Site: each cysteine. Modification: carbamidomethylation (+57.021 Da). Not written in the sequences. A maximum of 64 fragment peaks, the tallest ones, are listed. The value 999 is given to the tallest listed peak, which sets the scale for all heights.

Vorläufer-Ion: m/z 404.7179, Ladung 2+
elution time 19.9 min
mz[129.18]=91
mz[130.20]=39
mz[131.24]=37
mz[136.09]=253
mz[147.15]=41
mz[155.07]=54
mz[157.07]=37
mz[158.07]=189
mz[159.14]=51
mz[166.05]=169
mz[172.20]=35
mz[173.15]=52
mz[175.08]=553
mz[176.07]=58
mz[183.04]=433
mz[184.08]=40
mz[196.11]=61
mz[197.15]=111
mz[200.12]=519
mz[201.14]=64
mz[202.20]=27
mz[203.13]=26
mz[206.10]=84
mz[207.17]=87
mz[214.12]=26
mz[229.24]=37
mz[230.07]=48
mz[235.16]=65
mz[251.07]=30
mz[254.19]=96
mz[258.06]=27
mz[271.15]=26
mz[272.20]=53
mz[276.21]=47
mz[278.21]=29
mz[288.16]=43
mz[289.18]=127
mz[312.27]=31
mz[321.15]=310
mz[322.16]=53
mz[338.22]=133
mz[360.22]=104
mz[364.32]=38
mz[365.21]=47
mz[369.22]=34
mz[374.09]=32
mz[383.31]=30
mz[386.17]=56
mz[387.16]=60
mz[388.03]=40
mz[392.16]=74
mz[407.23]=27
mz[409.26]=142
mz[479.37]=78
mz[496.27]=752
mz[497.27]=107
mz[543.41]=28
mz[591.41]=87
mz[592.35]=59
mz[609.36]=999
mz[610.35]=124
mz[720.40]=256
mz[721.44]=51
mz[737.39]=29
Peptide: AQISAYR
Confidence in the match: 0.98
Also possible: none
Mods: none
Monoisotopic mass: 807.4239 Da
Mass error: -3.3 ppm
Share of listed intensity explained: 68%
Cleavages seen: 6 of 6
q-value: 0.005
Protein match: Caspase-8 (CASP8, Q14790)
Protein positions: 96-102
Species: Homo sapiens
Measured neutral mass: 807.421 Da
Annotated peaks: 609.36 is y5 | 496.27 is y4 | 175.08 is y1 | 200.12 is b2 | 183.04 is b2-NH3 | 321.15 is y2-NH3 | 720.40 is y6-NH3 | 136.09 is imm. Y | 158.07 is y1-NH3 | 409.26 is y3 | 338.22 is y2 | 610.35 is y5 isotope | 497.27 is y4 isotope | 360.22 is y6-H2O 2+ | 591.41 is y5-H2O | 721.44 is y6-NH3 isotope | 172.20 is a2 | 383.31 is b4-NH3 | 737.39 is y6

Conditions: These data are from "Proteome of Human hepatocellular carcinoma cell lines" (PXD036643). Taxon: Homo sapiens. Conditions of this sample: run type: fraction series; strain: HCCLM3; material: cultured cells; health: hepatocellular carcinoma; medium: DMEM with 10% fetal bovine serum; extract: whole-cell lysate tryptic peptides, high-pH reversed-phase fractionated; fraction: 2. The sample was digested using trypsin. The mass spectrometer used was Q Exactive HF, with HCD as the fragmentation method. Low-resolution MS/MS; allow 0.5 m/z on fragment masses.